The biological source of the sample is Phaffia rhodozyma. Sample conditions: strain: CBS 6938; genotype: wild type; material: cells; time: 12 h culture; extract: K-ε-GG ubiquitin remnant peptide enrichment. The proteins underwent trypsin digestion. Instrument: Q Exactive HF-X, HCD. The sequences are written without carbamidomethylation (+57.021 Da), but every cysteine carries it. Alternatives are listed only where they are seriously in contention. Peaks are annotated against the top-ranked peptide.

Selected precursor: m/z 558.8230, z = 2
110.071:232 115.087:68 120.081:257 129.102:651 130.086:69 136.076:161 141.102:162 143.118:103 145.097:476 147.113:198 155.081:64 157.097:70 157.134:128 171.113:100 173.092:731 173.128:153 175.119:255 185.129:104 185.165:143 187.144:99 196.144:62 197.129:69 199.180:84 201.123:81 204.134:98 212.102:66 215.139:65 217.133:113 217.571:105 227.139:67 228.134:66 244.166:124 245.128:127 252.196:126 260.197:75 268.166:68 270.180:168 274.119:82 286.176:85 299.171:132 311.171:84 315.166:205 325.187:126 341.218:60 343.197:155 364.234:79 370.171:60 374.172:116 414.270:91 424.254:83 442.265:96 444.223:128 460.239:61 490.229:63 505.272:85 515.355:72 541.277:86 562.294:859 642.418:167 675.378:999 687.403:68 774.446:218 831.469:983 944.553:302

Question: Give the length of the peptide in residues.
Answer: The peptide has 11 residues.

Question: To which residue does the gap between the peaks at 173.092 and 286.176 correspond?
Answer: A difference of 113.084 is observed; it matches leucine or isoleucine (L/I), residue mass 113.084.

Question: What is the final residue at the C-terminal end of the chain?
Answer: Residue: arginine (R).

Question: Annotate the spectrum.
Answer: 129.102 [internal GV-CO], 143.118 [internal LG-CO], 145.097 [a2+], 155.081 [b2-H2O+], 157.097 [internal GV], 157.134 [internal AL-CO], 171.113 [internal LG], 173.092 [b2+], 175.119 [y1+], 185.129 [internal AL], 268.166 [b3-H2O+], 270.180 [internal LGV], 286.176 [b3+], 299.171 [internal LGQ], 325.187 [b4-H2O+], 341.218 [internal ALGV], 343.197 [b4+], 414.270 [a5+], 424.254 [b5-H2O+], 442.265 [b5+], 505.272 [y4+], 562.294 [y5+], 675.378 [y6+], 774.446 [y7+], 831.469 [y8+], 944.553 [y9+]

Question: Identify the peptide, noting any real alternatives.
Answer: TALGVLGQTTR 99%